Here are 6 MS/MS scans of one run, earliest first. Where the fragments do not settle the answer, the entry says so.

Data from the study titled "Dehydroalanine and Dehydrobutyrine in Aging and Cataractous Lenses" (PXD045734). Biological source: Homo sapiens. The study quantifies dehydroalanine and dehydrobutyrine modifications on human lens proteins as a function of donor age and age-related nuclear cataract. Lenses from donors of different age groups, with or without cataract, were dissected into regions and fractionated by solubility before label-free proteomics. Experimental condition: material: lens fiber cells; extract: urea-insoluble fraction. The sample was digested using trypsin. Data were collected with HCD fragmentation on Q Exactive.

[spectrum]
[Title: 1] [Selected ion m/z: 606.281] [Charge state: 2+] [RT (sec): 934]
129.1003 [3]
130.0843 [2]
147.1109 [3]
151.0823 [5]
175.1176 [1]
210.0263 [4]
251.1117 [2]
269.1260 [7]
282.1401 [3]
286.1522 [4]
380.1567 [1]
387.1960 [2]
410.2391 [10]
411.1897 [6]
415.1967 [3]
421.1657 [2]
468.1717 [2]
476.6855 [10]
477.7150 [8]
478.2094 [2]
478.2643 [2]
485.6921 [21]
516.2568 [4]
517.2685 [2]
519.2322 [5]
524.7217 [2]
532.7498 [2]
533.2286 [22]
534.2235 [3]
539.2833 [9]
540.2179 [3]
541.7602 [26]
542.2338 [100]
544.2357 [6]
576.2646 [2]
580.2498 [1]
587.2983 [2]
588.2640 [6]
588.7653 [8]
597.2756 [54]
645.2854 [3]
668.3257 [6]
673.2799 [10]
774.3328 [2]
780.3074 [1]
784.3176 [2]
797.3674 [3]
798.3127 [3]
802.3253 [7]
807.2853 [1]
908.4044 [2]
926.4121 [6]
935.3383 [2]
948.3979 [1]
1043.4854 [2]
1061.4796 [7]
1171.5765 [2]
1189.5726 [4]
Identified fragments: -
Candidates: no confident match

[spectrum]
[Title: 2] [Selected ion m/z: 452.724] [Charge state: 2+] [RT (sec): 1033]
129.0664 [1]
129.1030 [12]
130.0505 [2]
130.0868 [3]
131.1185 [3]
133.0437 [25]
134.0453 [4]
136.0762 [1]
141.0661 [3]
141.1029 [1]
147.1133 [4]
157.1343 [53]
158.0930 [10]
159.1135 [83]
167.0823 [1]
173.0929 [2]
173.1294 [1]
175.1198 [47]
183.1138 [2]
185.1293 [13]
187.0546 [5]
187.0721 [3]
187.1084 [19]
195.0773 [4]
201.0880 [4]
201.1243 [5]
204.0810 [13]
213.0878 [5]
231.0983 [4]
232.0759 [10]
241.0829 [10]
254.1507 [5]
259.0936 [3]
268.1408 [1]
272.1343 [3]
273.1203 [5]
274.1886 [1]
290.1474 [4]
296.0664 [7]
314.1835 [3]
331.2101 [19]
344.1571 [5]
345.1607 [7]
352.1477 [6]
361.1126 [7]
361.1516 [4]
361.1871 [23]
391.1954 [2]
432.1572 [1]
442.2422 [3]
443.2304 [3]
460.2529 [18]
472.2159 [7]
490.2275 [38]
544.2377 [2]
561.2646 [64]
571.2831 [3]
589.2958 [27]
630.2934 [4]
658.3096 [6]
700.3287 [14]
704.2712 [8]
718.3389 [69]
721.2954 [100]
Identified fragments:
* 175.1198 = y(1)+
* 274.1886 = y(2)+
* 331.2101 = y(3)+
* 460.2529 = y(4)+
* 589.2958 = y(5)+
* 718.3389 = y(6)+
* 187.1084 = b(2)+
* 158.0930 = y(1)-NH3+
* 314.1835 = y(3)-NH3+
* 442.2422 = y(4)-H2O+
* 443.2304 = y(4)-NH3+
* 571.2831 = y(5)-H2O+
* 700.3287 = y(6)-H2O+
* 159.1135 = a(2)+
Candidates:
  SVEEEGVR, probability 99%
Modifications: none; Share of listed intensity explained: 38%; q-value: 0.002; Order not fixed by the main ion series: S1-V2

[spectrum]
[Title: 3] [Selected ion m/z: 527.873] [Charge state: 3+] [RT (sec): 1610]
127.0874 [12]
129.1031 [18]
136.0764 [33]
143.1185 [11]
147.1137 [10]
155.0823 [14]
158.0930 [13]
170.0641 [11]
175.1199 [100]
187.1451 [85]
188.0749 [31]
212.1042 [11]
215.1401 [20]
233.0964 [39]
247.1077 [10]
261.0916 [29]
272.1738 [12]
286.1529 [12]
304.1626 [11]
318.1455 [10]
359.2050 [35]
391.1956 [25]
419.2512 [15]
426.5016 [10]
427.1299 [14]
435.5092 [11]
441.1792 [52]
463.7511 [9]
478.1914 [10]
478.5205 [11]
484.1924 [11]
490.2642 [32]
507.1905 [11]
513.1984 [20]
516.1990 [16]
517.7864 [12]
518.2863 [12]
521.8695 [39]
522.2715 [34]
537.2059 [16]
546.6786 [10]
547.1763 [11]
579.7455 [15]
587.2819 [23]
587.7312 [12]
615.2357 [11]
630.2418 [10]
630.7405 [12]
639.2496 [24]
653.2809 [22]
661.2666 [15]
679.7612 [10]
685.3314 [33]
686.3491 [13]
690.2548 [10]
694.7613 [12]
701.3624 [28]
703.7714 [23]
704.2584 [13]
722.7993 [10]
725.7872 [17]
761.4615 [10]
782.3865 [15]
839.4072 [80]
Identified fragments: -
Candidates: no peptide assigned

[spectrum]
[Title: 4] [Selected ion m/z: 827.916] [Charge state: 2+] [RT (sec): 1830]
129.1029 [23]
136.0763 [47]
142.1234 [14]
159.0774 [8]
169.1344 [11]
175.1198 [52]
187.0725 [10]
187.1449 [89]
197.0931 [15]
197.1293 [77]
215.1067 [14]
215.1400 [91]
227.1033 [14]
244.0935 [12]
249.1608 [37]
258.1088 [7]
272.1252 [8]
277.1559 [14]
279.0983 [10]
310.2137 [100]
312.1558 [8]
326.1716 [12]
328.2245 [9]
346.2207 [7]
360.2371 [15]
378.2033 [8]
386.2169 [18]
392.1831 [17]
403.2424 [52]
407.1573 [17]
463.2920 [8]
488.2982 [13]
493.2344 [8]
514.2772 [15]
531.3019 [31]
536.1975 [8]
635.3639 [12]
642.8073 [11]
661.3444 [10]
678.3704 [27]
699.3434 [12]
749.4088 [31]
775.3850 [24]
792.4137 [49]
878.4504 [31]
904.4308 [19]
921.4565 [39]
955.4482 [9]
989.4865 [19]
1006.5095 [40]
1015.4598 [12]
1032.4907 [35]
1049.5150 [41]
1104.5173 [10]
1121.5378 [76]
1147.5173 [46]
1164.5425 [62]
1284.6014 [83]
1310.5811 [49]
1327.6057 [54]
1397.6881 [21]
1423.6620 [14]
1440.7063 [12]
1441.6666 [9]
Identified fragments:
* 175.1198 = y(1)+
* 346.2207 = y(2)+
* 403.2424 = y(3)+
* 531.3019 = y(4)+
* 678.3704 = y(5)+
* 792.4137 = y(6)+
* 921.4565 = y(7)+
* 1049.5150 = y(8)+
* 1164.5425 = y(9)+
* 1327.6057 = y(10)+
* 215.1400 = b(2)+
* 328.2245 = b(3)+
* 386.2169 = y(3)-NH3+
* 514.2772 = y(4)-NH3+
* 661.3444 = y(5)-NH3+
* 775.3850 = y(6)-NH3+
* 904.4308 = y(7)-NH3+
* 1032.4907 = y(8)-NH3+
* 1147.5173 = y(9)-NH3+
* 1310.5811 = y(10)-NH3+
* 1423.6620 = y(11)-NH3+
* 197.1293 = b(2)-H2O+
* 310.2137 = b(3)-H2O+
* 187.1449 = a(2)+
* 244.0935 = int(DQ)
* 249.1608 = int(IY-CO)
* 258.1088 = int(QE)
* 277.1559 = int(IY)
* 279.0983 = int(YD)
* 378.2033 = int(TIY)
* 392.1831 = int(IYD)
* 407.1573 = int(YDQ)
* 493.2344 = int(TIYD)
* 536.1975 = int(YDQE)
* 136.0763 = Imm-Y
Candidates:
  ITIYDQENFQGK[+43.0058]R, probability 90%
Modifications: carbamylation on K12; Share of listed intensity explained: 68%; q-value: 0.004; Order not fixed by the main ion series: I1-T2

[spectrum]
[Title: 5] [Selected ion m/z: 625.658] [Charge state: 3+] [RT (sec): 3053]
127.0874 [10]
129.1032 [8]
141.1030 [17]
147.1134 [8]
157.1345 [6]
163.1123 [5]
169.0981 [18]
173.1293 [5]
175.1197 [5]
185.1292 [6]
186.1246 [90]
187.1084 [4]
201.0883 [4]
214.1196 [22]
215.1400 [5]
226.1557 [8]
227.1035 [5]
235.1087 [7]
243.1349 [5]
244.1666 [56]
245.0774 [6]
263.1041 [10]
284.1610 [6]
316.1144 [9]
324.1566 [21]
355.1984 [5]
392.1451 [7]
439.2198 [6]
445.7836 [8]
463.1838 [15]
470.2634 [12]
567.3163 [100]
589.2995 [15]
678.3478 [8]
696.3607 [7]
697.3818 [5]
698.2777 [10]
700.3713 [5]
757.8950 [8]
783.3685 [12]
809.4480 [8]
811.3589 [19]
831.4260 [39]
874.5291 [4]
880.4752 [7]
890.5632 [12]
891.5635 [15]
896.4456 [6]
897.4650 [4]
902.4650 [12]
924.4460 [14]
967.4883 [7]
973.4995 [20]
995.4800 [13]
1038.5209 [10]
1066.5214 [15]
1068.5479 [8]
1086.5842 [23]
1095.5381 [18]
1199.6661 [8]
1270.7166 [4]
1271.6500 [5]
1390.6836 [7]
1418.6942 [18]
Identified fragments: -
Candidates: no reliable match

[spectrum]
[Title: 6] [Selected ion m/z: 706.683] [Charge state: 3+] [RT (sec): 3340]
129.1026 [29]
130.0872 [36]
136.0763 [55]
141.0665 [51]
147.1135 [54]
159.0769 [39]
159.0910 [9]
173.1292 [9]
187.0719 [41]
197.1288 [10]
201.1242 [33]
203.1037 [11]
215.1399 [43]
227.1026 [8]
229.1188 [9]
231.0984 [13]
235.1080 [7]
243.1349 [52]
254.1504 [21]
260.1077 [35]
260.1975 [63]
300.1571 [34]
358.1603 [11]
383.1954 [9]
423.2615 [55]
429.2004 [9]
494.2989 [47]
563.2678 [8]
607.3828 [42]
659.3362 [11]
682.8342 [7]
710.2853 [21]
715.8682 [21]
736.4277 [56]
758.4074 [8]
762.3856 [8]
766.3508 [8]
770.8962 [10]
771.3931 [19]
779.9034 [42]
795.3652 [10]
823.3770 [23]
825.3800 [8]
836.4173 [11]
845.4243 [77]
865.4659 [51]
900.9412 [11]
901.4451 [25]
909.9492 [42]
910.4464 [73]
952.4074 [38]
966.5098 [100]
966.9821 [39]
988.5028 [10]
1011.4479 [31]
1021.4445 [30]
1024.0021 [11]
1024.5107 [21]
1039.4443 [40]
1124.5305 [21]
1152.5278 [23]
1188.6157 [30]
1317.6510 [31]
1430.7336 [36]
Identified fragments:
* 147.1135 = y(1)+
* 260.1975 = y(2)+
* 423.2615 = y(3)+
* 494.2989 = y(4)+
* 607.3828 = y(5)+
* 736.4277 = y(6)+
* 865.4659 = y(7)+
* 966.5098 = y(8)+
* 1317.6510 = y(11)+
* 659.3362 = y(11)++
* 1430.7336 = y(12)+
* 715.8682 = y(12)++
* 779.9034 = y(13)++
* 845.4243 = y(14)++
* 909.9492 = y(15)++
* 1024.0021 = y(17)++
* 187.0719 = b(2)+
* 300.1571 = b(3)+
* 429.2004 = b(4)+
* 952.4074 = b(8)+
* 1039.4443 = b(9)+
* 1152.5278 = b(10)+
* 129.1026 = y(1)-H2O+
* 130.0872 = y(1)-NH3+
* 770.8962 = y(13)-H2O++
* 771.3931 = y(13)-NH3++
* 836.4173 = y(14)-H2O++
* 900.9412 = y(15)-H2O++
* 901.4451 = y(15)-NH3++
* 1021.4445 = b(9)-H2O+
* 159.0769 = a(2)+
* 1011.4479 = a(9)+
* 1124.5305 = a(10)+
* 173.1292 = int(SL-CO)
* 197.1288 = int(LT-H2O)
* 201.1242 = int(SL)
* 203.1037 = int(TE-CO)
* 215.1399 = int(LT)
* 229.1188 = int(DL)
* 231.0984 = int(TE)
* 235.1080 = int(AY)
* 243.1349 = int(LE)
* 260.1077 = int(MQ)
* 358.1603 = int(DLE)
* 136.0763 = Imm-Y
* 910.4464 = y(15)++ M+1
* 1024.5107 = y(17)++ M+1
Candidates:
  ADLEMQIESLTEELAYLK + a sodium ion in place of a proton (+21.982 Da) (site open), probability 90%